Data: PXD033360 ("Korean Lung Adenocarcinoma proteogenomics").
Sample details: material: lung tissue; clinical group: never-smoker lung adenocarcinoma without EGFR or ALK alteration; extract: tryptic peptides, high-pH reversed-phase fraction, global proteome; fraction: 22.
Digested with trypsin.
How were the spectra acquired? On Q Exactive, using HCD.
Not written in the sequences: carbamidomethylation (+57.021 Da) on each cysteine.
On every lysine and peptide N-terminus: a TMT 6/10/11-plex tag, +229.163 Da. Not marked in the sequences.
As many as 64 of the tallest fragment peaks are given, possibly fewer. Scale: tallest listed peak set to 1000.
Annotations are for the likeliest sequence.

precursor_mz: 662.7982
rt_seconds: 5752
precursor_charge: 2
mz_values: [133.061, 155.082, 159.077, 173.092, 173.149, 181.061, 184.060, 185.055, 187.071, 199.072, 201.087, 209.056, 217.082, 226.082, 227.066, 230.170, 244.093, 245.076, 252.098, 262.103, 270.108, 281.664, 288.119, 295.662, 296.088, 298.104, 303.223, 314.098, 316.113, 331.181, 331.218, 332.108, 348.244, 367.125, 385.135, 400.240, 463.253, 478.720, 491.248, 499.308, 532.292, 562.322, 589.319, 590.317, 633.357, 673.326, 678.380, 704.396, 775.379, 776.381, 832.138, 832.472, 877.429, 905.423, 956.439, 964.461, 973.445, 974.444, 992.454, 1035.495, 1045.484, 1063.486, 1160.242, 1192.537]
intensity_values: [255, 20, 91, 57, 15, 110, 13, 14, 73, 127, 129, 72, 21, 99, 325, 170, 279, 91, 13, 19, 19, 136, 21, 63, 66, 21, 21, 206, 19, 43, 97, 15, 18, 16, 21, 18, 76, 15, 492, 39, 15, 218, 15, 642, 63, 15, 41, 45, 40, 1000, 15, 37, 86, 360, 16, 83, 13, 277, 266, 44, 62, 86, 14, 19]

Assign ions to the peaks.
* 133.061 = y1
* 159.077 = internal-SA
* 173.092 = internal-AE-CO
* 187.071 = internal-AD
* 199.072 = internal-ES-H2O
* 201.087 = internal-AE
* 217.082 = internal-ES
* 230.170 = tag ion
* 244.093 = y2-H2O
* 245.076 = y2-NH3
* 262.103 = y2
* 270.108 = internal-ESA-H2O
* 288.119 = internal-ESA
* 303.223 = a1
* 314.098 = internal-DES-H2O
* 316.113 = y3-NH3
* 331.218 = b1
* 332.108 = internal-DES
* 463.253 = a2
* 491.248 = b2
* 562.322 = a3
* 590.317 = b3
* 776.381 = b5
* 877.429 = a6
* 905.423 = b6
* 964.461 = a7
* 974.444 = b7-H2O
* 992.454 = b7
* 1035.495 = a8
* 1045.484 = b8-H2O
* 1063.486 = b8
* 1192.537 = b9

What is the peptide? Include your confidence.
1. TCVADESAEN | 0.99

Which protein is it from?
Albumin (ALB, P02768), residues 76 to 85.

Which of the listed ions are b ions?
b1, b2, b3, b5, b6, b7, b8 and b9.